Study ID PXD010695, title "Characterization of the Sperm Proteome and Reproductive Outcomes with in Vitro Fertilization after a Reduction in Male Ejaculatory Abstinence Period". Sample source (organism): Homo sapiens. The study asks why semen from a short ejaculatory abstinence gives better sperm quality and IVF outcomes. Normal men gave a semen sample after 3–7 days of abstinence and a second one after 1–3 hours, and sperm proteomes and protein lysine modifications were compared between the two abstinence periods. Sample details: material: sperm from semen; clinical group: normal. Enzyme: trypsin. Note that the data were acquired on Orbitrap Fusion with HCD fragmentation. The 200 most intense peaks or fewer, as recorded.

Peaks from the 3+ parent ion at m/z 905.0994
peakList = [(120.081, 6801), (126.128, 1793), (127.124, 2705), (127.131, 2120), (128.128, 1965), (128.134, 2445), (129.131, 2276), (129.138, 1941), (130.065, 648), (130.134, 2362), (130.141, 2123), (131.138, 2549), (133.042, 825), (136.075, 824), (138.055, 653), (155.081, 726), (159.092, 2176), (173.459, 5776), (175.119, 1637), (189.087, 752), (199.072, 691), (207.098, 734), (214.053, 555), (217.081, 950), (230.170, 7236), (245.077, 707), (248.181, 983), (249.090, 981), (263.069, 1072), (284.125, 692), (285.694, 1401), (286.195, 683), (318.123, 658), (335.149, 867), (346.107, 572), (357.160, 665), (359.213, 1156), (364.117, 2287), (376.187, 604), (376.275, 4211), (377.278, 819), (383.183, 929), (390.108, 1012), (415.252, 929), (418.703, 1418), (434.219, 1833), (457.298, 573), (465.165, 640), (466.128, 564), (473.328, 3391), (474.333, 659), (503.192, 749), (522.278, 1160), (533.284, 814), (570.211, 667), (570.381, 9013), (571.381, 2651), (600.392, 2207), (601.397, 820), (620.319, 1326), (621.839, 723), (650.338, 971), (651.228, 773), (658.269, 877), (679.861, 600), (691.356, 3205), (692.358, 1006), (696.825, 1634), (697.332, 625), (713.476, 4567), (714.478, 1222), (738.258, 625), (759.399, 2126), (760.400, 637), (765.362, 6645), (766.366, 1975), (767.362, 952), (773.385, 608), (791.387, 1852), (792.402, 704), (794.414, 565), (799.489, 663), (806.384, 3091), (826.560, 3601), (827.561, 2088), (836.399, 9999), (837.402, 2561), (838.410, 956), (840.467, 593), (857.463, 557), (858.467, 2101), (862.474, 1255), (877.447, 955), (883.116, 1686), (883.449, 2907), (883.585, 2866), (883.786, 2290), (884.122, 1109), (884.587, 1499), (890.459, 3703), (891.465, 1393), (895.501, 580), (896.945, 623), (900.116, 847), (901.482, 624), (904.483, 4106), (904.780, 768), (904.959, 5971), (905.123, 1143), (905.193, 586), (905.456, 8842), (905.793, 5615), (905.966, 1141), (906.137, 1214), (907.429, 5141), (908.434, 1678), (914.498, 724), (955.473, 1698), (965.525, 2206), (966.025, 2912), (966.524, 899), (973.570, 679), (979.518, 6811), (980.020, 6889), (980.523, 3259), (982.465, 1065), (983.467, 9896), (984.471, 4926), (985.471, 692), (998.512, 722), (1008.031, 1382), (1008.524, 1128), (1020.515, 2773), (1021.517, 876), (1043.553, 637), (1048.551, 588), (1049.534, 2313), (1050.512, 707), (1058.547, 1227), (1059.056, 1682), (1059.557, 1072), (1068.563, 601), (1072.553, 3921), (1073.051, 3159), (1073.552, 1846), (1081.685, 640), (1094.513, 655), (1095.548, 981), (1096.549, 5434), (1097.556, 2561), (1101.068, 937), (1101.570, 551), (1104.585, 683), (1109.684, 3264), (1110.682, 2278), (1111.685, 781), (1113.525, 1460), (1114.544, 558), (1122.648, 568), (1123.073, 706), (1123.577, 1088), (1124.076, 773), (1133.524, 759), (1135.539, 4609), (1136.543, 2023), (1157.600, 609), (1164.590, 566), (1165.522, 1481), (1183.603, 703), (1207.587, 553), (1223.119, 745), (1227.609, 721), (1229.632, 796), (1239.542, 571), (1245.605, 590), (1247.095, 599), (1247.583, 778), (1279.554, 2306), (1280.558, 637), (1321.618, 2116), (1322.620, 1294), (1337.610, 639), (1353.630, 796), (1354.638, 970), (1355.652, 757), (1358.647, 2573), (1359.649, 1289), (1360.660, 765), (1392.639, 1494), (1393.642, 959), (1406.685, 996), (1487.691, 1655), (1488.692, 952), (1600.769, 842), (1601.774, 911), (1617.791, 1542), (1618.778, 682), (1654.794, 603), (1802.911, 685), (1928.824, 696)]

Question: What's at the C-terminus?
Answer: S, that is, serine.

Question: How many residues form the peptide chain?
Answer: Length: 19 residues.

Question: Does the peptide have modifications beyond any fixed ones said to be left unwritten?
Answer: Yes. Present: a TMT 6/10/11-plex tag on the N-terminus, deamidation on N9, a TMT 6/10/11-plex tag on K12 and oxidation on M16.

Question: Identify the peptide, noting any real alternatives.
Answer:
#1 [+229.1629]-EYQDAFLFN[+0.9840]ELK[+229.1629]GETM[+15.9949]DTS	0.98

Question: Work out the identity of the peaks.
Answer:
ion	m/z
y2	207.098
y5	570.211
y8	1113.525
b1	359.213
b2	522.278
b3	650.338
b4	765.362
b5	836.399
b6	983.467
b7	1096.549
b9	1358.647
b10	1487.691
b11	1600.769
b12(2+)	979.518
b13(2+)	1008.031
b14(2+)	1072.553
b15(2+)	1123.073
y2-H2O	189.087
y7-H2O	738.258
y8-CH4SO	1049.534
y11-CH4SO	1406.685
a6	955.473
a7	1068.563
int. TM[+15.9949]D-H2O	346.107
int. TM[+15.9949]D	364.117
int. LFN[+0.9840]	376.187
int. TM[+15.9949]DT	465.165
int. ELK[+229.1629]	600.392
immonium F	120.081
immonium Y	136.075
tag ion	230.170
tag reporter	126.128
tag reporter	127.124
tag reporter	127.131
tag reporter	128.128
tag reporter	128.134
tag reporter	129.131
tag reporter	129.138
tag reporter	130.134
tag reporter	130.141
tag reporter	131.138
int. ELK[+229.1629] iso1	601.397
b4 iso1	766.366
b5 iso1	837.402
b5 iso2	838.410
b12(2+) iso1	980.020
b12(2+) iso2	980.523
b6 iso1	984.471
b6 iso2	985.471
b13(2+) iso1	1008.524
b14(2+) iso1	1073.051
b14(2+) iso2	1073.552
b7 iso1	1097.556
b15(2+) iso1	1123.577
b15(2+) iso2	1124.076
b9 iso1	1359.649
b9 iso2	1360.660
b10 iso1	1488.692
b11 iso1	1601.774

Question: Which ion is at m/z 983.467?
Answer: m/z 983.467 is assigned as b6, that is, the first 6 residues (EYQDAF), charge 1+.

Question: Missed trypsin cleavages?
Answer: Yes; the enzyme missed 1, after K12.

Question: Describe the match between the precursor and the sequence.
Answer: The calculated value is m/z 905.1034, and the resulting error is -4.4 ppm.

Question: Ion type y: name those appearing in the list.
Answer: y2, y5 and y8.